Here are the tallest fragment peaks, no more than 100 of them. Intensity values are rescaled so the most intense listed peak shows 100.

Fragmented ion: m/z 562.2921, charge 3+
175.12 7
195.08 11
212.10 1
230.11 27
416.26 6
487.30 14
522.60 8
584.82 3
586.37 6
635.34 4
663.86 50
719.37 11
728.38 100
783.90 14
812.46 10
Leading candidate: TQEGTARQ[Deamidated]PEVAGALR
ID confidence: 0.95
Alternative assignments: none
Chemical formula: C69H117N23O26
Precursor error: +0.3 ppm
Bond coverage: 9 of 15
Measured neutral mass: 1683.854 Da
Ions assigned:
728.38	y14++
663.86	y13++
230.11	b2
487.30	y5
783.90	y15-NH3++
719.37	y14-H2O++
812.46	y8
175.12	y1
586.37	y6
416.26	y4
635.34	y12++
584.82	y11++
212.10	b2-H2O

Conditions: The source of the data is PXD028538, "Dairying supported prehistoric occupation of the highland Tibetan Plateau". Recorded for this sample: extract: SP3 protein extraction, tryptic peptides. Protein cleavage by trypsin. Source instrument: Q Exactive.